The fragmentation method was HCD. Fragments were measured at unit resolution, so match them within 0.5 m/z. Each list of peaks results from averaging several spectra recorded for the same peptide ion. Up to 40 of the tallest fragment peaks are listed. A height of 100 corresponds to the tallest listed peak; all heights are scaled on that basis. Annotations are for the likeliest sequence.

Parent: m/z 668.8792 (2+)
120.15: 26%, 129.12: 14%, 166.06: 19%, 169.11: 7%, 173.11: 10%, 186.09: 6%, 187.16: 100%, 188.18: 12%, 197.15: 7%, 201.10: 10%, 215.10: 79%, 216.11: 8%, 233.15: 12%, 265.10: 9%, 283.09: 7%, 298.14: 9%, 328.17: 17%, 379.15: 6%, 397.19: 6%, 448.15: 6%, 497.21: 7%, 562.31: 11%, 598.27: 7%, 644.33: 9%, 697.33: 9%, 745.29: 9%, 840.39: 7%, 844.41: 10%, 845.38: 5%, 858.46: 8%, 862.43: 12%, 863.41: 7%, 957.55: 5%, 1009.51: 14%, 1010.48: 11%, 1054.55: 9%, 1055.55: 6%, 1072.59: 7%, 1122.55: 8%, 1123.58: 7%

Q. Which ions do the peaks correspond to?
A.
y1 166.06
y2 265.10
y5 562.31
y8 862.43
y9 1009.51
y10 1122.55
b2 215.10
b3 328.17
b10 1072.59
y4-NH3 448.15
b2-H2O 197.15
b10-H2O 1054.55
a2 187.16
y8-H2O or a8 844.41
imm. F 120.15
y8 M+1 863.41
y9 M+1 1010.48
y10 M+1 1123.58

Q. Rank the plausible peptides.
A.
- TLLFGDKPVTVF (0.99)

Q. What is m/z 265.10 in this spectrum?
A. Assignment for m/z 265.10: y2, i.e. the last 2 residues (VF), charge 1+.

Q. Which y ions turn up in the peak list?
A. y1, y2, y5, y8, y9 and y10.

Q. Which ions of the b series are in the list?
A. b2, b3 and b10.